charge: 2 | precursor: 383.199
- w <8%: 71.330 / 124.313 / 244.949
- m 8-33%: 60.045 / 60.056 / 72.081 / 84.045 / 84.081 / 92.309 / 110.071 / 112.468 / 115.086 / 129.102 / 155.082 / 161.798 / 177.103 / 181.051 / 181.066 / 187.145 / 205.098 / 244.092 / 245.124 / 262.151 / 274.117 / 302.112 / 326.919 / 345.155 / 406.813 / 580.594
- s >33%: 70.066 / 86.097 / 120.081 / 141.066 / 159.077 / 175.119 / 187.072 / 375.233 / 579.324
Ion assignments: 86.097 -> imm L/I, 375.233 -> y3, 120.081 -> imm F, 175.119 -> y1, 187.072 -> b2, 159.077 -> a2, 579.324 -> y5, 262.151 -> y2, 177.103 -> internal GF-CO, 245.124 -> y2-NH3, 244.092 -> b3, 205.098 -> internal GF, 60.045 -> imm S
Sequence: ADGFISR
Confidence in the match: 95%
Mods: none
Theoretical neutral mass: 764.3817 Da
Share of listed intensity explained: 53%
Cleavages seen: 5 of 6
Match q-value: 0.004
Source protein: Macrophage-capping protein (Capg, P24452)
Protein positions: 317-323
Organism: Mus musculus
Neutral mass: 764.383 Da
Order not shown by the fragments: A1-D2

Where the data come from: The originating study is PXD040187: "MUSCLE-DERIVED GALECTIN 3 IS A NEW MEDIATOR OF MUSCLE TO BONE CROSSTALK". Source organism: Mus musculus. Cell proteins acetone-precipitated, dissolved in urea, trypsin-digested, reduced with DTT, alkylated with IAA, C18 cleanup; C18 Hypersil Gold 90 min gradient; Q Exactive DDA top7, CID with ion-trap fragment spectra; spectral counting. Protein cleavage by trypsin. Spectrometer: Q Exactive.